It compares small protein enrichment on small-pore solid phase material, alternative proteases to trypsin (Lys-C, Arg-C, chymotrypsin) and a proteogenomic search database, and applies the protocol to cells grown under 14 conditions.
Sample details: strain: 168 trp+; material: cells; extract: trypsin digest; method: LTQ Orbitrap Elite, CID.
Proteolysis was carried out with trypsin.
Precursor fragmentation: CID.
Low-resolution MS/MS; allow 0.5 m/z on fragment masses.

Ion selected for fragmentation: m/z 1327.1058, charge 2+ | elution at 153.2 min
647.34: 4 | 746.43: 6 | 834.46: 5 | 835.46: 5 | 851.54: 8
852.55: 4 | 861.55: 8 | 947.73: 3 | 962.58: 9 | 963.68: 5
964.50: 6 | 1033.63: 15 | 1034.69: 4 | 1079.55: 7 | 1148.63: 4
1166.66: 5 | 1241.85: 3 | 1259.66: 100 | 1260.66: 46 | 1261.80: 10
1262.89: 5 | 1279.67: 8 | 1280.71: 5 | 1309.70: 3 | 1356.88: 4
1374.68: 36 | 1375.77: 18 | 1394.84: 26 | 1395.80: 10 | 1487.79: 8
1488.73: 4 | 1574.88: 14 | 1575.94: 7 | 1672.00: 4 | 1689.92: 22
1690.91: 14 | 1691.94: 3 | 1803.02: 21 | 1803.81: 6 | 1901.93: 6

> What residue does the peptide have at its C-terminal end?
It is arginine (R).

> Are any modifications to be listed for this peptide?
None to report.

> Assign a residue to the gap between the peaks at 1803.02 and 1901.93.
Observed difference: 98.91. Matching residue: valine (V). Residue mass: 99.07.

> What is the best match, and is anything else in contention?
LDMFMNVIDSLDPEATDVEDIDR (prob. 99%)

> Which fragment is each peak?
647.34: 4 y5 | 746.43: 6 y6 | 834.46: 5 b7-NH3 | 835.46: 5 unassigned | 851.54: 8 b7
852.55: 4 b7 isotope | 861.55: 8 y7 | 947.73: 3 unassigned | 962.58: 9 y8 | 963.68: 5 y8 isotope
964.50: 6 b8 | 1033.63: 15 y9 | 1034.69: 4 y9 isotope | 1079.55: 7 b9 | 1148.63: 4 b10-H2O
1166.66: 5 b10 | 1241.85: 3 unassigned | 1259.66: 100 y11 | 1260.66: 46 y11 isotope | 1261.80: 10 unassigned
1262.89: 5 unassigned | 1279.67: 8 b11 | 1280.71: 5 b11 isotope | 1309.70: 3 unassigned | 1356.88: 4 unassigned
1374.68: 36 y12 | 1375.77: 18 y12 isotope | 1394.84: 26 b12 | 1395.80: 10 b12 isotope | 1487.79: 8 y13
1488.73: 4 y13 isotope | 1574.88: 14 y14 | 1575.94: 7 y14 isotope | 1672.00: 4 y15-H2O | 1689.92: 22 y15
1690.91: 14 y15 isotope | 1691.94: 3 unassigned | 1803.02: 21 y16 | 1803.81: 6 unassigned | 1901.93: 6 y17

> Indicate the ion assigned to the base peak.
The identity of the m/z 1259.66 peak is y11: the last 11 residues (PEATDVEDIDR), charge 1+.

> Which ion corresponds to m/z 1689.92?
The annotation at m/z 1689.92 is y15, which stands for the last 15 residues (DSLDPEATDVEDIDR), charge 1+.

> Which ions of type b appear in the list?
b7, b8, b9, b10, b11 and b12.